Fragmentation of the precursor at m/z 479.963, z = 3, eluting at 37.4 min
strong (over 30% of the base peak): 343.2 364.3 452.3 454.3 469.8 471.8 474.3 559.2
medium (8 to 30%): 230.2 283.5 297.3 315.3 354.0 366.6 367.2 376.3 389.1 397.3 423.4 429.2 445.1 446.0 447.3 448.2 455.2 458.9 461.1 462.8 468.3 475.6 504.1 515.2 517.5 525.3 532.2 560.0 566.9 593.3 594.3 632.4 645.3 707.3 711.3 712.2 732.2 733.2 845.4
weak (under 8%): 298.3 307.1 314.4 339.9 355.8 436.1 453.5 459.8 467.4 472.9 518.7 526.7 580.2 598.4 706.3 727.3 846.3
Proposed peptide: (tmt)-HLLISQQTLR
Estimated probability: 99%
Theoretical neutral mass: 1436.8666 Da; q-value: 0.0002; Protein match: Putative ribosome-binding factor A, mitochondrial (Rbfa, Q6P3B9); Protein's organism: Mus musculus; Neutral mass: 1436.867 Da
Peak identities:
297.3 → b3^2
366.6 → y6^2
389.1 → y3
397.3 → b5^2
423.4 → y7^2
452.3 → a2
461.1 → b6^2
525.3 → b7^2
593.3 → b3
632.4 → b9^2
645.3 → y5
706.3 → b4
732.2 → y6
845.4 → y7

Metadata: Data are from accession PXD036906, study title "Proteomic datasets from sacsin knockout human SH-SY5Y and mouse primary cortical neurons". The specimen is from Mus musculus. Protease for the digest: trypsin. Note that fragmentation was by CID. Fragments were measured at unit resolution, so match them within 0.5 m/z.